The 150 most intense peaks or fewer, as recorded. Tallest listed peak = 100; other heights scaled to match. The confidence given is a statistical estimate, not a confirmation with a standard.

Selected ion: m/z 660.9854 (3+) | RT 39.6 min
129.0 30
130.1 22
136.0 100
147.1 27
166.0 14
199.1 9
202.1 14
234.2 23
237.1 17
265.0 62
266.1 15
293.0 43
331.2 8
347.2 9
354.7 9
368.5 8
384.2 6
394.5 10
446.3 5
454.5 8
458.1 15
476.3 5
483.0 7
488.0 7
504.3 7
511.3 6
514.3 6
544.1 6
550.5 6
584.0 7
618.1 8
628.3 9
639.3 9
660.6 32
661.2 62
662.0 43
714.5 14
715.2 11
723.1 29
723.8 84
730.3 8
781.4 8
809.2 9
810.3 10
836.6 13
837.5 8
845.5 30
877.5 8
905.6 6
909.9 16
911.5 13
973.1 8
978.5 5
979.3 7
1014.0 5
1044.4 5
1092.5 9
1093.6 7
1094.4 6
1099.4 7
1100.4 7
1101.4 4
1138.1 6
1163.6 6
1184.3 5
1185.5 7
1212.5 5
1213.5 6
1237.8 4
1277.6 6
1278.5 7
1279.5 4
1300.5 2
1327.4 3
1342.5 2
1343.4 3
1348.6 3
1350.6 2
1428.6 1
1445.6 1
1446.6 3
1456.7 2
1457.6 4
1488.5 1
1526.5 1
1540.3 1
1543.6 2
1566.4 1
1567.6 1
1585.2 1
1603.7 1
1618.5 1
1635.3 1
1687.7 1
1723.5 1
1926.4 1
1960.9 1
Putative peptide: YEAGDPANANNDRFVLSK, probability 99%
Modifications: none
Explained intensity: 43%
Cleavages seen: 13 of 17
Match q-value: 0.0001
Source protein: transketolase (tktl2.L, Q9I8J7)
Residues: 58-75
Organism: Xenopus laevis
Neutral mass: 1979.934 Da
Fragment assignments: y1 147.1 | y2 234.2 | y3 347.2 | y4 446.3 | y8 978.5 | y9 1092.5 | y10 1163.6 | y11 1277.6 | y11 2+ 639.3 | y12 1348.6 | y13 2+ 723.8 | y14 2+ 781.4 | y17 2+ 909.9 | b2 293.0 | y1-H2O 129.0 | y13-H2O 2+ 714.5 | b11-H2O 1099.4 | b11-H2O 2+ 550.5 | a2 265.0 | imm. Y 136.0 | y9 isotope 1093.6

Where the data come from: organism=Xenopus laevis. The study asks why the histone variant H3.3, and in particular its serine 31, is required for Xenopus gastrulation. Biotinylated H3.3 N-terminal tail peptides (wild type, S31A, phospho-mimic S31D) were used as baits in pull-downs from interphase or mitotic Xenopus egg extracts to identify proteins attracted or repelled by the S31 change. Sample conditions: material: egg extract; extract: biotinylated H3.3 N-terminal tail peptide pull-down, streptavidin beads. Enzyme used for proteolysis: trypsin. MS/MS on Orbitrap Fusion, fragmentation by HCD. Fragment tolerance: 0.5 m/z.